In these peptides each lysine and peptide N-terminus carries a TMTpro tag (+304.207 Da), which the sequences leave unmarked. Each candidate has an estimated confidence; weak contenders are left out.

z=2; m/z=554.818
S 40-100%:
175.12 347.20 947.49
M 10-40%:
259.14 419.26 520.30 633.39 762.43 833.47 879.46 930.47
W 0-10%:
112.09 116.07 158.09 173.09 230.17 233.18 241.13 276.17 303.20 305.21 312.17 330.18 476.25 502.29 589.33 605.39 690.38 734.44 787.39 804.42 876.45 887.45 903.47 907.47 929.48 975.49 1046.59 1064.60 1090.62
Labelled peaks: y1 175.12, y2 276.17, y3 347.20, y4 476.25, y5 589.33, y6 690.38, b1 419.26, b2 520.30, b3 633.39, b4 762.43, b5 833.47, y1-NH3 158.09, y2-NH3 259.14, y3-NH3 330.18, b2-H2O 502.29, a3 605.39, a4 734.44, internal AT 173.09, R-NH3 immonium 112.09, intact tag 305.21
Best match: NTIEATR
Match probability: 0.99
Not ruled out: none in contention
Matched intensity: 58% | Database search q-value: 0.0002 | Precursor neutral mass: 1107.621 Da | Stretches of unproven order: none

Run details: In terms of species, the sample is from Mus musculus. Sample conditions: strain: C57BL/6J; genotype: wild type; mixed in run: ages 6, 15, 24 and 30 months. Protein digestion was performed with trypsin. Note that the instrument was Orbitrap Fusion Lumos.